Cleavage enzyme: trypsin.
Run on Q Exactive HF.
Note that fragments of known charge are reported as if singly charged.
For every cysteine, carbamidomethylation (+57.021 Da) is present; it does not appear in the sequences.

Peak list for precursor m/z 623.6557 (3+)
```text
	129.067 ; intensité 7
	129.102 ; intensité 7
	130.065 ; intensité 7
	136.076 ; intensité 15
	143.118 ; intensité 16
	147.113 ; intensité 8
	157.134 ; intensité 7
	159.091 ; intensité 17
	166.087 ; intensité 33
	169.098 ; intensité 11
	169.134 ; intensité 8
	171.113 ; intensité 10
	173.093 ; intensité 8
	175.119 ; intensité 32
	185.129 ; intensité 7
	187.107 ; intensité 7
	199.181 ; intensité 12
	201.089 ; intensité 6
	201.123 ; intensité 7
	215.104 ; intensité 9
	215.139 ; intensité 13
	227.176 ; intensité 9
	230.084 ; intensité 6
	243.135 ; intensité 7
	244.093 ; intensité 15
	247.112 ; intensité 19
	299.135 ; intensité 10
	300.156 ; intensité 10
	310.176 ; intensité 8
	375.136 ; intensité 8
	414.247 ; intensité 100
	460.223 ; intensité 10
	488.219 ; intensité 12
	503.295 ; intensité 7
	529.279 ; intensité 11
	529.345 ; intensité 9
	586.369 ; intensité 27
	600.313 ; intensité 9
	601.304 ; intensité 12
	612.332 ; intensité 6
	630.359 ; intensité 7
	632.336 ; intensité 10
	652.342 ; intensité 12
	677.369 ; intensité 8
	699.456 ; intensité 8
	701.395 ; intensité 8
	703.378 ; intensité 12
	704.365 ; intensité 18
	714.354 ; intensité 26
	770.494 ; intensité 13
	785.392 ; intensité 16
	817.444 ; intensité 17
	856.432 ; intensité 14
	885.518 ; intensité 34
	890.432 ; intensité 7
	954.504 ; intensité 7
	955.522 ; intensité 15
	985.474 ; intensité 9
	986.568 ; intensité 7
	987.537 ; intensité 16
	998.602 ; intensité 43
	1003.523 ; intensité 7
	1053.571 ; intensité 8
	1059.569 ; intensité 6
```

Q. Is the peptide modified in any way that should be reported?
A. Modifications to report: none.

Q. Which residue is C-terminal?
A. Arginine [R].

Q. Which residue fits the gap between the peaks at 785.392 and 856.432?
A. The gap equals 71.040 and corresponds to alanine (A), which has a residue mass of 71.037.

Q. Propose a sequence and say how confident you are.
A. AGDMIILGIEAANADPAAR
How sure: 99%

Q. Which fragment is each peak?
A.
129.067 → b2
175.119 → y1
244.093 → b3
300.156 → GIE internal
375.136 → b4
414.247 → y4
460.223 → a5
488.219 → b5
529.279 → y5
600.313 → y6
601.304 → b6
714.354 → y7
785.392 → y8
856.432 → y9
985.474 → y10